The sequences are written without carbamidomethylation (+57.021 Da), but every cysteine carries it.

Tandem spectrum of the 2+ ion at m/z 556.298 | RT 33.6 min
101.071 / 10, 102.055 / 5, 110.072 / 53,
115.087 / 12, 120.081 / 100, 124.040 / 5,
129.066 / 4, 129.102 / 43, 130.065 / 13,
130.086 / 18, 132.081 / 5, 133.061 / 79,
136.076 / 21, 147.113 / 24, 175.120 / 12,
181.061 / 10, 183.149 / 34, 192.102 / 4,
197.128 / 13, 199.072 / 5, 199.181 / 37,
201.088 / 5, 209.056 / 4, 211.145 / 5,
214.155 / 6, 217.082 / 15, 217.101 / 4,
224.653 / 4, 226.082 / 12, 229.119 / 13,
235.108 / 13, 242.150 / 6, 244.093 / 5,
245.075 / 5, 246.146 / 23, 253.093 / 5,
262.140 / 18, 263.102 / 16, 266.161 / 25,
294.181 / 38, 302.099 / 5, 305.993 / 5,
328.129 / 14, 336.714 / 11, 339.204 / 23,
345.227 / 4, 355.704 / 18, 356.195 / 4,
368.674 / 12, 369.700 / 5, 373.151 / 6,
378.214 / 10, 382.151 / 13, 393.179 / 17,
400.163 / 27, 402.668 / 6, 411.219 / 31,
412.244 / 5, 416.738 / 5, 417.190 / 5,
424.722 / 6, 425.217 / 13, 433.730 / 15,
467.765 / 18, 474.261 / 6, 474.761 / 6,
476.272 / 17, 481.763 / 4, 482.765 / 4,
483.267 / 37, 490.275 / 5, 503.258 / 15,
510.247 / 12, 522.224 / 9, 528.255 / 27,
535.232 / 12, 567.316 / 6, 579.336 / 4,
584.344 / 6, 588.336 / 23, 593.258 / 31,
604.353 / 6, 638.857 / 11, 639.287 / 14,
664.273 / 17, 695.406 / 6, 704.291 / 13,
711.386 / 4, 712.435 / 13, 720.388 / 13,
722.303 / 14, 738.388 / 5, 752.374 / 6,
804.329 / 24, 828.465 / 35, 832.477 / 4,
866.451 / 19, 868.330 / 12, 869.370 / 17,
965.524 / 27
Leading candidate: FDHKPIQLN
Estimated confidence: confident
Modifications: none | Formula: C51H78N14O14 | Calculated mass: 1110.5822 Da | Share of listed intensity explained: 36% | Bonds covered: 7 of 8 | Protein: Spore coat protein (sipL, Q181G7) | Location: 307-315 | Taxon: Clostridioides difficile | Peptide ends: one end was not made by the enzyme | Order not shown by the fragments: P5-I6
Matched peaks: 120.081 Imm-F | 133.061 y1 | 110.072 Imm-H | 400.163 b3 | 528.255 b4 | 246.146 y2 | 339.204 int PIQ | 866.451 b7 | 263.102 b2 | 433.730 b7^2 | 720.388 b6-H2O | 712.435 y6 | 235.108 a2 | 229.119 y2-NH3 | 425.217 b7-NH3^2 | 382.151 b3-H2O | 510.247 b4-H2O | 101.071 Imm-Q | 695.406 y6-NH3 | 424.722 b7-H2O^2 | 584.344 y5 | 567.316 y5-NH3 | 738.388 b6 | 416.738 y7-NH3^2 | 490.275 b8^2 | 369.700 b6^2 | 356.195 y3-H2O | 482.765 y8^2 | 481.763 b8-NH3^2 | 832.477 y7-NH3

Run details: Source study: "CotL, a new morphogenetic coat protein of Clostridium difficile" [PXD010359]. The biological source of the sample is Clostridioides difficile 630. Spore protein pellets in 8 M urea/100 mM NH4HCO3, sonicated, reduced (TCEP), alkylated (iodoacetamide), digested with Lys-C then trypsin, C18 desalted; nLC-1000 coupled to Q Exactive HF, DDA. Proteins were digested with trypsin. Precursors were fragmented using HCD; instrument: Q Exactive HF.